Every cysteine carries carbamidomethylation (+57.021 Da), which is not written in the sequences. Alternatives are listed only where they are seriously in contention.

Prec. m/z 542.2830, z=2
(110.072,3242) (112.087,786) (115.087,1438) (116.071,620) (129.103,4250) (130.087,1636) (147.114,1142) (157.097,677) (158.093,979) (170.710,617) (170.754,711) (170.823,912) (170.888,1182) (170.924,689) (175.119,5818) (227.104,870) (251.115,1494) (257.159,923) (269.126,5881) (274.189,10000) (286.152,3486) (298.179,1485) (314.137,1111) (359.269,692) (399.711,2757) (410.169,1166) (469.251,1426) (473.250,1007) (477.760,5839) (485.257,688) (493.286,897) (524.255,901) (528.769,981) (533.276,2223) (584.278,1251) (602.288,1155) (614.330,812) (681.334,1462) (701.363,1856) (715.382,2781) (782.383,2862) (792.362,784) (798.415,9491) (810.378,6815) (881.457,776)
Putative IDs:
* ERPSGGPEVR (confidence 0.99)
PTMs: none
Molecular formula: C44H74N16O16
Theoretical neutral mass: 1082.5469 Da
Precursor error: +4.2 ppm
Intensity explained: 67%
Cleavages seen: 8 of 9
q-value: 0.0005
Source protein: Folylpolyglutamate synthase, mitochondrial (FPGS, Q05932)
Position in protein: 400-409
Residues the ladder does not order: none
Annotated peaks: 112.087 (immonium R-17); 158.093 (y1-17); 175.119 (y1); 227.104 (int PE); 257.159 (y2-17); 269.126 (b2-17); 274.189 (y2); 286.152 (b2); 399.711 (y8^2); 469.251 (y9-17^2); 477.760 (y9^2); 533.276 (precursor-18^2); 584.278 (b6); 614.330 (y6); 681.334 (b7); 701.363 (y7); 782.383 (a8); 792.362 (b8-18); 798.415 (y8); 810.378 (b8)

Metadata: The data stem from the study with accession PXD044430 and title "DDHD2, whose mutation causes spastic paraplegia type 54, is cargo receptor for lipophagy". Organism of origin: Homo sapiens. The sample: strain: 293T; material: cell lysate; genotype: FLAG-DDHD2 overexpression; treatment: oleic acid; extract: anti-FLAG immunoprecipitation. The protease used was trypsin. Spectra were acquired by HCD fragmentation; the instrument was Orbitrap Fusion Lumos.